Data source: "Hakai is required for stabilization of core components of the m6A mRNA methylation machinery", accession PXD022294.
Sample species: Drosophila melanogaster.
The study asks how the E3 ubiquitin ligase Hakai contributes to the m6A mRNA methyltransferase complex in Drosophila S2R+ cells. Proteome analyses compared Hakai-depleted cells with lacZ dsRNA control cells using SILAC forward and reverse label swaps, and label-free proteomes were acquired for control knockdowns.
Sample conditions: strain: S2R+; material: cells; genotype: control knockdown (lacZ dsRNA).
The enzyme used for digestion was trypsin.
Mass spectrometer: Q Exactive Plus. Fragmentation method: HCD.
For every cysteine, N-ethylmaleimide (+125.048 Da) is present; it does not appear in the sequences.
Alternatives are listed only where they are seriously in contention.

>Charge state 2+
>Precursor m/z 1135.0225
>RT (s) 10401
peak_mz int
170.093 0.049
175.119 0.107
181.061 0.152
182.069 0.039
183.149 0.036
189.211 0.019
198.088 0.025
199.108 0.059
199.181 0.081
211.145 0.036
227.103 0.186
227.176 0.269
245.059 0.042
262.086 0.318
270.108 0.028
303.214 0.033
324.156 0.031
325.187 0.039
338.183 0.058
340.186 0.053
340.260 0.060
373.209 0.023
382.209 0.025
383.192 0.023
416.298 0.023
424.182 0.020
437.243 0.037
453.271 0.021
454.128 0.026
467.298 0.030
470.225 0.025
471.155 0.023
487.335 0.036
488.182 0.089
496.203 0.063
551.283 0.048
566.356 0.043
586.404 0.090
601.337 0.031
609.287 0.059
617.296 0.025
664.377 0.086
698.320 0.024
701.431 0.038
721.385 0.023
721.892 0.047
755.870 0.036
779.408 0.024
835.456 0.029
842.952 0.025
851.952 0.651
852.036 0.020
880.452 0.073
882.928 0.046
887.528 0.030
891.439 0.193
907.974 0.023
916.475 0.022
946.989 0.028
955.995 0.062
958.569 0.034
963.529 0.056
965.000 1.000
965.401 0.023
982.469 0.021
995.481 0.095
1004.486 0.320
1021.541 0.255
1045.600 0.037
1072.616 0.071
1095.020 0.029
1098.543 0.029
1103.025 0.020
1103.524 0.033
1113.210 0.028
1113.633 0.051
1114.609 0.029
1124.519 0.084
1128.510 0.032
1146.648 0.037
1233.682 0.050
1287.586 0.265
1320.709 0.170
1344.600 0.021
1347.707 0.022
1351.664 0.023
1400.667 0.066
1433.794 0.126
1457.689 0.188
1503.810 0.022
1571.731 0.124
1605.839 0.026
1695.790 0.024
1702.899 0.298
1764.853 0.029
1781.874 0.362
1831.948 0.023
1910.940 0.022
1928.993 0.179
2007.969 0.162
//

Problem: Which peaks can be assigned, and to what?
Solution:
175.119	y1 +R
338.183	y2 +Y
664.377	y5 +NLV
779.408	y6 +D
880.452	y7 +T
995.481	y8 +D
1124.519	y9 +E
1287.586	y10 +Y
1400.667	y11 +I
1457.689	y12 +G
1571.731	y13 +N
1781.874	y15 +PL
891.439	y15^2+
2007.969	y17 +PE
1004.486	y17^2+
262.086	b2 +NM[Oxidation]
488.182	b4 +PE
698.320	b6 +PL
982.469	b9 +NGI
1764.853	y15-NH3
882.928	y15-NH3^2+
198.088	b2-CH4SO
245.059	b2-NH3
424.182	b4-CH4SO
471.155	b4-NH3
1128.510	b10-NH3
1103.025	precursor-CH4SO^2+
324.156	int(PEP)
325.187	int(PLN)
340.186	int(EPL)
382.209	int(PLNG)
551.283	int(PEPLN)
1103.524	precursor-CH4SO^2+ isotope

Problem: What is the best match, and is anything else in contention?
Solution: {"NM[Oxidation]PEPLNGIYEDTDNLVYR": "99%"}

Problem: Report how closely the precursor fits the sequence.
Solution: By calculation the m/z is 1135.0257, which means an error of -2.8 ppm.

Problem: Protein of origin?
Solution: ATP-dependent chromatin assembly factor large subunit (Acf, Q9V9T4), residues 145 to 163.